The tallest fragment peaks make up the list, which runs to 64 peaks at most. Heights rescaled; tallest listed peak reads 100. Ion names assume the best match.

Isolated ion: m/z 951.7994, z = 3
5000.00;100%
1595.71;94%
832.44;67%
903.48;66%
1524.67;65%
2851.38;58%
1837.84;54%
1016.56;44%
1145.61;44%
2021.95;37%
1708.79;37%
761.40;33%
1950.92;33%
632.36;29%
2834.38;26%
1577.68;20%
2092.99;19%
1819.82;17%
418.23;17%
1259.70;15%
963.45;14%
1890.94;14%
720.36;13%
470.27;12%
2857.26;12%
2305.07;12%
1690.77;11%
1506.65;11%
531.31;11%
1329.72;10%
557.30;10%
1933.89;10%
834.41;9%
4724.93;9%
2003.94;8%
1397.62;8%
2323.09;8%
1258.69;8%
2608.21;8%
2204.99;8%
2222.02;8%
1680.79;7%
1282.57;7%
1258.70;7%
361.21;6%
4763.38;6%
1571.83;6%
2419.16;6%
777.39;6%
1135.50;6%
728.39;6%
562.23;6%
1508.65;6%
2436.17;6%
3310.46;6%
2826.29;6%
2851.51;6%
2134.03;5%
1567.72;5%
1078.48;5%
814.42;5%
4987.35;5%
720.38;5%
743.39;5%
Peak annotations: {"361.21": "y3 +DVK", "418.23": "y4 +G", "531.31": "y5 +L", "632.36": "y6 +T", "761.40": "y7 +E", "832.44": "y8 +A", "903.48": "y9 +A", "1016.56": "y10 +L", "1145.61": "y11 +E", "1258.69": "y12 +I", "1329.72": "y13 +A", "1571.83": "y15 +NQ", "1890.94": "y18 +DGF", "2134.03": "y21 +GGE", "470.27": "b4", "557.30": "b5 +S", "720.36": "b6 +Y", "777.39": "b7 +G", "834.41": "b8 +G", "963.45": "b9 +E", "1078.48": "b10 +D", "1135.50": "b11 +G", "1282.57": "b12 +F", "1524.67": "b14 +NQ", "1595.71": "b15 +A", "1708.79": "b16 +I", "1837.84": "b17 +E", "1950.92": "b18 +L", "2021.95": "b19 +A", "2092.99": "b20 +A", "2222.02": "b21 +E", "2323.09": "b22 +T", "2436.17": "b23 +L", "2608.21": "b25 +GD", "743.39": "y7-H2O", "814.42": "y8-H2O", "720.38": "y14-H2O++", "1506.65": "b14-H2O", "1577.68": "b15-H2O", "1690.77": "b16-H2O", "1819.82": "b17-H2O", "1933.89": "b18-NH3", "2003.94": "b19-H2O", "2204.99": "b21-NH3", "2305.07": "b22-H2O", "2419.16": "b23-NH3", "1567.72": "a15", "1680.79": "a16"}
Call: RVDVSYGGEDGFNQAIELAAETLGDVK 99%
Elemental formula: C123H193N33O45 | Calculated monoisotopic mass: 2852.3828 Da | Share of listed intensity explained: 77% | Cleavages seen: 21 of 26 | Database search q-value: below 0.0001 | Residues whose order the peaks leave open: R1-V4, N13-Q14, V26-K27

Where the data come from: The specimen is from Adineta vaga. Experimental condition: material: whole animal soluble protein extract. The digesting enzyme was trypsin. Acquisition instrument: timsTOF Pro.